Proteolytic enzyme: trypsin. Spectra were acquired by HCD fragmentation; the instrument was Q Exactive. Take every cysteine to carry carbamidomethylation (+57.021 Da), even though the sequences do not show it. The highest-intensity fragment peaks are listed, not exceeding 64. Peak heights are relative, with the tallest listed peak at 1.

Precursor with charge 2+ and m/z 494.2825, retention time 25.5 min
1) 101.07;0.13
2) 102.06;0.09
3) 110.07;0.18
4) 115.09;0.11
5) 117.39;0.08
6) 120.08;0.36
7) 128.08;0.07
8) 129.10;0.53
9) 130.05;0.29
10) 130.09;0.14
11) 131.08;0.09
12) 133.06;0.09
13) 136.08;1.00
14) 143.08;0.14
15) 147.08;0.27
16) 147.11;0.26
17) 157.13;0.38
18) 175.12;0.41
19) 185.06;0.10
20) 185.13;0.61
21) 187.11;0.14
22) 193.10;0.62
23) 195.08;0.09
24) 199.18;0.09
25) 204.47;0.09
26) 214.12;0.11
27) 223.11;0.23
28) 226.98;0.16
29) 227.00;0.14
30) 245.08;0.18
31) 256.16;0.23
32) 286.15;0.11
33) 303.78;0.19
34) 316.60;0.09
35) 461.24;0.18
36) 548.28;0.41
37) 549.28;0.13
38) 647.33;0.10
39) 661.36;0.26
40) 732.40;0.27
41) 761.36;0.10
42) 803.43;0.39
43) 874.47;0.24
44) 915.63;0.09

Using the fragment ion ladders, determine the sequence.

Taking the precursor at m/z 494.2825 with its charge of 2+, we get a neutral mass of 986.550 Da.

y-ion ladder, read starting at the C-terminus, from H2O plus a proton (19.018):
y1 175.12: +156.10 = R
y? 461.24: +286.12 = a gap, left open
y? 548.28: +87.04 = S
y? 661.36: +113.08 = L/I
y? 732.40: +71.04 = A
y? 803.43: +71.03 = A
y? 874.47: +71.04 = A
How far from the last y ion to MH+? 113.09 = L/I

b series, read from the N-terminus, starting from a proton (1.007):
b2 185.13: +184.12 = a gap that could be A + L/I
b3 256.16: +71.03 = A

Partial sequence: LAAALS[286.12 Da]R. Read L as L or I.

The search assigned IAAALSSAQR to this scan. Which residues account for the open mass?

SAQ accounts for the 286.12 gap (calc. 286.128).
Peptide mass: 986.551 Da (calculated).

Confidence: 0.99
What each peak is: Q immonium 101.07; a2 157.13; y1 175.12; b2 185.13; internal-AAA 214.12; b3 256.16; y2-NH3 286.15; y4 461.24; y5 548.28; y6 661.36; y7 732.40; y8 803.43; y9 874.47